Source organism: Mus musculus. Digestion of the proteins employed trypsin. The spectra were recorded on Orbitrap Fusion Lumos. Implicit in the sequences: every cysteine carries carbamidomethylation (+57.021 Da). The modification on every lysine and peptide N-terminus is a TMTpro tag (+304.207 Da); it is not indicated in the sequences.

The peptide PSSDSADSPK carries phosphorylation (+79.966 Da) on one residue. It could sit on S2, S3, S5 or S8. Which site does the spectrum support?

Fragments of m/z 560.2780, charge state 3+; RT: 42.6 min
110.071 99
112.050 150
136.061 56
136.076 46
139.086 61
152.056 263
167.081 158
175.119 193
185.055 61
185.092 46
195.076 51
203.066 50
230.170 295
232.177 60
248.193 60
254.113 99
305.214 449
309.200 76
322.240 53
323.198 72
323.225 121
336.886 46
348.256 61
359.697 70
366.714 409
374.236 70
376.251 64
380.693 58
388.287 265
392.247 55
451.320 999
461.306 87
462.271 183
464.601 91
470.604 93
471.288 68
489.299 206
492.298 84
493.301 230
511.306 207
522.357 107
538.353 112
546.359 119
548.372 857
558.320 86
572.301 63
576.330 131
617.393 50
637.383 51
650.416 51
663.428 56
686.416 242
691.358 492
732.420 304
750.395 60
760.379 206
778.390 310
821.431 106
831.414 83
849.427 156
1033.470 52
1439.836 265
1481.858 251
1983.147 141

S8 bears the modification, and the peptide is PSSDSADS[Phospho]PK. For b5 at 778.390 and b6 at 849.427, S8 gives a match and placement on S5 gives none. The ion evidence from b4 at 691.358, b5 at 778.390 and b6 at 849.427 matches a modified S8 and not a modification on S3. A modification at S8 accounts for b2 at 489.299, b4 at 691.358 and b5 at 778.390, whereas one at S2 does not.

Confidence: 98%
Explained peaks: y1 (451.320); y2 (548.372); b2 (489.299); b3 (576.330); b4 (691.358); b5 (778.390); b6 (849.427); y3-H3PO4 (617.393); y3-H3PO4++ (309.200); y4-H3PO4 (732.420); y4-H3PO4++ (366.714); b2-H2O (471.288); b3-H2O (558.320); b5-H2O (760.379); b6-H2O (831.414); b8-H3PO4 (1033.470); a2 (461.306); a5 (750.395); a6 (821.431); internal SD-H2O (185.055); internal SD (203.066); whole tag (305.214)